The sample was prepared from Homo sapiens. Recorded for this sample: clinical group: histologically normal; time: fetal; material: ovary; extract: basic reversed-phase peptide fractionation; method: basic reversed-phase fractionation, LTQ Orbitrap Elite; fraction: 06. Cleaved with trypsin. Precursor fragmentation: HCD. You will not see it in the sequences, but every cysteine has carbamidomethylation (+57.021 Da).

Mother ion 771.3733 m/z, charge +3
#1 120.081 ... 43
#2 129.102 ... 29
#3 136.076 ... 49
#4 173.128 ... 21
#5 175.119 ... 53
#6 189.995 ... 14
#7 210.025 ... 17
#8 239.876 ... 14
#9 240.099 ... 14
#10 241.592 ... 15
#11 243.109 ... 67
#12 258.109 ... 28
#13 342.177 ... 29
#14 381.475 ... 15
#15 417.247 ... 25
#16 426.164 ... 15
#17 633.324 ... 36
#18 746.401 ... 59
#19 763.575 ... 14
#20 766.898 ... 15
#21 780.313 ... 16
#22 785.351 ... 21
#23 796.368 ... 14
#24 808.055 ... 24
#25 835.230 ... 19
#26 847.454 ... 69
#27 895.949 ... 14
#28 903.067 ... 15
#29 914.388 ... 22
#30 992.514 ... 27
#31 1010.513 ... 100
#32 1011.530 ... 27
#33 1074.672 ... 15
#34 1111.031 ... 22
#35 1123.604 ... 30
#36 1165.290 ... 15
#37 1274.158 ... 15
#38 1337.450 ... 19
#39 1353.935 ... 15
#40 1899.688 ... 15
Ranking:
1) NQVEQGEEQFLYTLTDLER: 99%
PTMs: none | Calculated monoisotopic mass: 2311.0968 Da | Precursor mass error: +0.5 ppm | Explained intensity: 62% | Backbone bonds with an ion: 11 of 18 | Taxon: Homo sapiens | Order not shown by the fragments: N1-Q2, E4-E7, Q9-F10, T15-D16, L17-E18
Fragment matches:
#1 120.081 ... 43 <immonium F>
#2 129.102 ... 29 <?>
#3 136.076 ... 49 <immonium Y>
#4 173.128 ... 21 <?>
#5 175.119 ... 53 <y1>
#6 189.995 ... 14 <?>
#7 210.025 ... 17 <?>
#8 239.876 ... 14 <?>
#9 240.099 ... 14 <internal-EQ-H2O>
#10 241.592 ... 15 <?>
#11 243.109 ... 67 <b2>
#12 258.109 ... 28 <internal-EQ>
#13 342.177 ... 29 <b3>
#14 381.475 ... 15 <?>
#15 417.247 ... 25 <y3>
#16 426.164 ... 15 <?>
#17 633.324 ... 36 <y5>
#18 746.401 ... 59 <y6>
#19 763.575 ... 14 <?>
#20 766.898 ... 15 <?>
#21 780.313 ... 16 <?>
#22 785.351 ... 21 <b7>
#23 796.368 ... 14 <?>
#24 808.055 ... 24 <?>
#25 835.230 ... 19 <?>
#26 847.454 ... 69 <y7>
#27 895.949 ... 14 <?>
#28 903.067 ... 15 <?>
#29 914.388 ... 22 <b8>
#30 992.514 ... 27 <y8-H2O>
#31 1010.513 ... 100 <y8>
#32 1011.530 ... 27 <?>
#33 1074.672 ... 15 <?>
#34 1111.031 ... 22 <?>
#35 1123.604 ... 30 <y9>
#36 1165.290 ... 15 <?>
#37 1274.158 ... 15 <?>
#38 1337.450 ... 19 <?>
#39 1353.935 ... 15 <?>
#40 1899.688 ... 15 <?>